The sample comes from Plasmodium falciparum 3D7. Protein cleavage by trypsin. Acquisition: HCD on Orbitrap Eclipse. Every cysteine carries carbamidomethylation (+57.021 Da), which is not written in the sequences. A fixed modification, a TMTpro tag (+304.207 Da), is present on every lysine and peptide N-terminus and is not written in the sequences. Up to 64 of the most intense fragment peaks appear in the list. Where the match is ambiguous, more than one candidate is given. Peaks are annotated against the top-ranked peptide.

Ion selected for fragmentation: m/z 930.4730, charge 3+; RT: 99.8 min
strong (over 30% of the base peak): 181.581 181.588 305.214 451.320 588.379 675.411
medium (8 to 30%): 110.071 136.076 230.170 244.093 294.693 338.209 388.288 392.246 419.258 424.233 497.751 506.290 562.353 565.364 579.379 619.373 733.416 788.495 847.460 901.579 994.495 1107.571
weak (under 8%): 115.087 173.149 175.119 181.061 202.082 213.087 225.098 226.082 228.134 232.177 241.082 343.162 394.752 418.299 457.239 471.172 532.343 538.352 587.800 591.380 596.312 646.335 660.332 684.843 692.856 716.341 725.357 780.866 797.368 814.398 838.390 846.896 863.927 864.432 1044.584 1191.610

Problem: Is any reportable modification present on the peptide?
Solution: Yes: oxidation on M6 and phosphorylation on T8.

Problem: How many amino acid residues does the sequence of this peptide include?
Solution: Residue count: 18.

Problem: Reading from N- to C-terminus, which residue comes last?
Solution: Lysine, i.e. K.

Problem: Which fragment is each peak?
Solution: y1 = 451.320 | y2 = 588.379 | y2++ = 294.693 | y3 = 675.411 | y3++ = 338.209 | y4 = 788.495 | y4++ = 394.752 | y5 = 901.579 | b1 = 392.246 | b2 = 506.290 | b3 = 619.373 | b4 = 733.416 | b5 = 847.460 | b6 = 994.495 | b7 = 1107.571 | a3 = 591.380 | internal SH = 225.098 | internal EN-H2O = 226.082 | internal NL = 228.134 | internal EN = 244.093 | internal ENV = 343.162 | imm. H = 110.071 | cleaved tag = 305.214

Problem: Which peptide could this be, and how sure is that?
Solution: SNLNNM[Oxidation]LT[Phospho]EEENVLISHK
Confidence in the match: confident, 99%

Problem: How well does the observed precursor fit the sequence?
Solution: The calculated value is m/z 930.4727, and the resulting error is +0.3 ppm.